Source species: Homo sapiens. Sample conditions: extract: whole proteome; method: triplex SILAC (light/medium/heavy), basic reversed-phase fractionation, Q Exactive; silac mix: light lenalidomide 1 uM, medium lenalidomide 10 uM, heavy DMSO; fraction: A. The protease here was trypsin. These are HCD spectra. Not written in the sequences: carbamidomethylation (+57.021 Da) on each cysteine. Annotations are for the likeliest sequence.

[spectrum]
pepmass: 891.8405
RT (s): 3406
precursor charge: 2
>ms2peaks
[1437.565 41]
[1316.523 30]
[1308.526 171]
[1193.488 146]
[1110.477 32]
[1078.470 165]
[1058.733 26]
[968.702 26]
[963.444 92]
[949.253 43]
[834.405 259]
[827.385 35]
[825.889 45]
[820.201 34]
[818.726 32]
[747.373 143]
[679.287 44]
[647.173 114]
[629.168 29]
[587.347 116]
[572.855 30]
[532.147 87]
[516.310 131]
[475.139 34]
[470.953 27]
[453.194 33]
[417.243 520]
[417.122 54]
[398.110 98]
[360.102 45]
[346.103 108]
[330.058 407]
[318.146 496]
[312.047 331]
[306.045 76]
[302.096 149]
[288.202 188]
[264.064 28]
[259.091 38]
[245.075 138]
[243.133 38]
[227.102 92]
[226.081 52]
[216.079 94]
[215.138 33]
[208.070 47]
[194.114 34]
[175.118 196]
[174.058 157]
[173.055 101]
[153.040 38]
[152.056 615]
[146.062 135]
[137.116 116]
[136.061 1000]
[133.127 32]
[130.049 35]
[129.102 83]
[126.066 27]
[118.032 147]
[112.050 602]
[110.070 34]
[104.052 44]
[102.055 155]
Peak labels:
175.118	y1
288.202	y2
417.243	y3
516.310	y4
587.347	y5
747.373	y6
834.405	y7
963.444	y8
1078.470	y9
1193.488	y10
1308.526	y11
1437.565	y12
174.058	b1
346.103	b3
475.139	b4
949.253	b8
146.062	a1
302.096	internal-GDE
360.102	internal-DED
417.122	internal-GDED
102.055	Imm-E
104.052	Imm-M
Likeliest peptide: (ac)-MGDEDDDESCAVELR
Certainty: 99%
Monoisotopic mass: 1781.6720 Da
Error: -3.1 ppm
Share of listed intensity explained: 36%
Protein: Ribosomal protein S6 kinase alpha-4 (RPS6KA4, O75676)
Residues: 1-15
Organism: Homo sapiens
Neutral mass: 1781.666 Da
Residues whose order the peaks leave open: G2-D3